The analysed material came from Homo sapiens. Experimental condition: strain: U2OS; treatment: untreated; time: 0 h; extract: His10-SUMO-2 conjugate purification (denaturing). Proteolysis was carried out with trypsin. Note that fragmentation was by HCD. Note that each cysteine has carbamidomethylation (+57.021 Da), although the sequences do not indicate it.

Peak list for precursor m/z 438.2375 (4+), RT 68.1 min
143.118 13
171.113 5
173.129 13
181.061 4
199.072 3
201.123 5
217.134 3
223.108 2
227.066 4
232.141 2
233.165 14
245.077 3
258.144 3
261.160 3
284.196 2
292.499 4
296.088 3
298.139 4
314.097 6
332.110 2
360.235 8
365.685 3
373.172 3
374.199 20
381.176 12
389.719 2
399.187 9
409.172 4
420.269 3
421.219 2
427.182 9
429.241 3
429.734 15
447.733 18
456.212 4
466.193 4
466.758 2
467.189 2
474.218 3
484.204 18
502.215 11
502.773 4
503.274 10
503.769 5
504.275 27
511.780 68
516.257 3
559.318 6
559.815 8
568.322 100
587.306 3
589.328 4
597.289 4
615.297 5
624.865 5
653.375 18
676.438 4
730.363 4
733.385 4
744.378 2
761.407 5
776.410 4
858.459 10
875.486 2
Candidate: EDSLGILFPFRDRGK
Estimated confidence: 99%
Precursor mass error: -0.0 ppm
Intensity explained: 70%
Cleavages seen: 9 of 14
Source protein: Sal-like protein 1 (SALL1, Q9NSC2)
Protein positions: 983-997
Protein's organism: Homo sapiens
Measured neutral mass: 1748.921 Da
Stretches of unproven order: E1-D2, F10-D12, R13-K15
Fragment annotation: 360.235 y3 | 389.719 y6^2 | 875.486 y7 | 292.499 y7^3 | 511.780 y8^2 | 568.322 y9^2 | 624.865 y10^2 | 653.375 y11^2 | 245.077 b2 | 332.110 b3 | 502.215 b5 | 615.297 b6 | 761.407 y6-17 | 858.459 y7-17 | 429.241 y7-18^2 | 429.734 y7-17^2 | 502.773 y8-18^2 | 559.318 y9-18^2 | 559.815 y9-17^2 | 227.066 b2-18 | 314.097 b3-18 | 427.182 b4-18 | 484.204 b5-18 | 597.289 b6-18 | 474.218 a5 | 587.306 a6 | 143.118 int. LG-28 | 171.113 int. LG | 173.129 int. SL-28 | 201.123 int. SL | 233.165 int. LF-28 | 258.144 int. SLG | 261.160 int. LF | 284.196 int. LGI | 373.172 int. DSLG | 516.257 int. PFRD